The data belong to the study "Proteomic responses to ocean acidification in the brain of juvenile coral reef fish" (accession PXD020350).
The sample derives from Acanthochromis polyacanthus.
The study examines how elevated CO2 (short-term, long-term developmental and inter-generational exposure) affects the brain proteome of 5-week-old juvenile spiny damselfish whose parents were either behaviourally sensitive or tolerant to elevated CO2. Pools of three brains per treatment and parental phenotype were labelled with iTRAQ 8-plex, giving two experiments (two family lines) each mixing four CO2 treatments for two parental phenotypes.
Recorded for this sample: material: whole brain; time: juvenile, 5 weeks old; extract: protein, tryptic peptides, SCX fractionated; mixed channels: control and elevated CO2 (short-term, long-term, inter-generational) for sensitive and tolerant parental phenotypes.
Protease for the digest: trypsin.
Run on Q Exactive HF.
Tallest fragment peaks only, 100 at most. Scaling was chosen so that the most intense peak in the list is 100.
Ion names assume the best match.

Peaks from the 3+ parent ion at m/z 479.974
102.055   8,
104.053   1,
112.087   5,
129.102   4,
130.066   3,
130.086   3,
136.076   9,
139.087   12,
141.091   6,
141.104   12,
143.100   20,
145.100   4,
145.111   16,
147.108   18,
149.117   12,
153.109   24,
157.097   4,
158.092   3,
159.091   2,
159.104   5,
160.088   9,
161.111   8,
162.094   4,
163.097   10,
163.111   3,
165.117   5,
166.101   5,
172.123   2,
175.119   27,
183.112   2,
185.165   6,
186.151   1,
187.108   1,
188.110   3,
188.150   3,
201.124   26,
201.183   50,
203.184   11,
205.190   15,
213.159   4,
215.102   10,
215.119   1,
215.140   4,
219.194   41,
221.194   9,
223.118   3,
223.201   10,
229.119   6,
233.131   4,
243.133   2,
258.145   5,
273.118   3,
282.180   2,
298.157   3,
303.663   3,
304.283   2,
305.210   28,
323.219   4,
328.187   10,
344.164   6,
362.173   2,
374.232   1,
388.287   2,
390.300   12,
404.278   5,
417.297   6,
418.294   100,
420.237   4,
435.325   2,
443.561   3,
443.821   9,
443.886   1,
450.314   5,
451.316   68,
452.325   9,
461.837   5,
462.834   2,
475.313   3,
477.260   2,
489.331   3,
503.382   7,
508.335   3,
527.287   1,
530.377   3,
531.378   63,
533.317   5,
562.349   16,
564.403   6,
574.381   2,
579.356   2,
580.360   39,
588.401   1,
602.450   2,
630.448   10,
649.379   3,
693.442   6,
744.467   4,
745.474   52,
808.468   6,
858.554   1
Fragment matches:
* 451.32 = y1
* 580.36 = y2
* 693.44 = y3
* 808.47 = y4
* 418.29 = b1
* 531.38 = b2
* 630.45 = b3
* 745.47 = b4
* 858.55 = b5
* 562.35 = y2-H2O
* 390.30 = a1
* 503.38 = a2
* 602.45 = a3
* 328.19 = LVD internal
* 102.06 = E immonium
* 305.21 = tag ion
Sequence: (itraq8)-ILVDIEK(itraq8)
How sure: high
Elemental formula: C52[13C]14H116N14[15N]2O18; Theoretical neutral mass: 1436.9064 Da; Explained intensity: 43%; Bond coverage: 6 of 6; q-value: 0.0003; Protein match: Alpha-1,4 glucan phosphorylase (A0A3Q1FTD3); Protein positions: 353-359; Protein's organism: Acanthochromis polyacanthus; Neutral mass: 1436.900 Da; Residues the ladder does not order: none